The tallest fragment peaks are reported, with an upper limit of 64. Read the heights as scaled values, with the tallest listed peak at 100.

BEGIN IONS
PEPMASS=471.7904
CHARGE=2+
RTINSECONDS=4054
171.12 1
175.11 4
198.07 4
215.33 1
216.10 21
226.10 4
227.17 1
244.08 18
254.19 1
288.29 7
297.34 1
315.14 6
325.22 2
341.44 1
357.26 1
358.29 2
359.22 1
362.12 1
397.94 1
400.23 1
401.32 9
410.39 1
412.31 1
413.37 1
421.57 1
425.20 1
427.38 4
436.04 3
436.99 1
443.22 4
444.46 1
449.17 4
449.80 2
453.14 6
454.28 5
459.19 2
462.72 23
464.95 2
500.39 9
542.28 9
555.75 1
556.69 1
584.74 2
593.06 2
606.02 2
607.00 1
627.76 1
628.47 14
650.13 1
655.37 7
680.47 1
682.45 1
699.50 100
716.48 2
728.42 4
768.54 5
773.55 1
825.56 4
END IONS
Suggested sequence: (cam)-SVAQVILR
Estimated confidence: 80%
Neutral mass: 941.566 Da
Fragment ions: 175.11 y1, 216.10 a2, 226.10 b2-H2O, 244.08 b2, 288.29 y2, 315.14 b3, 401.32 y3, 443.22 b4, 462.72 p-H2O 2+, 500.39 y4, 542.28 b5, 628.47 y5, 655.37 b6, 699.50 y6, 768.54 b7

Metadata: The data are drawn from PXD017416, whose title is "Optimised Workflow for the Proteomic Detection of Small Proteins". The sample was taken from Bacillus subtilis subsp. subtilis str. 168. Sample conditions: strain: 168 trp+; material: cells; extract: trypsin digest; method: LTQ Orbitrap Elite, CID. The peptides result from digestion with trypsin. Fragmentation: CID. Fragments were measured at unit resolution, so match them within 0.5 m/z.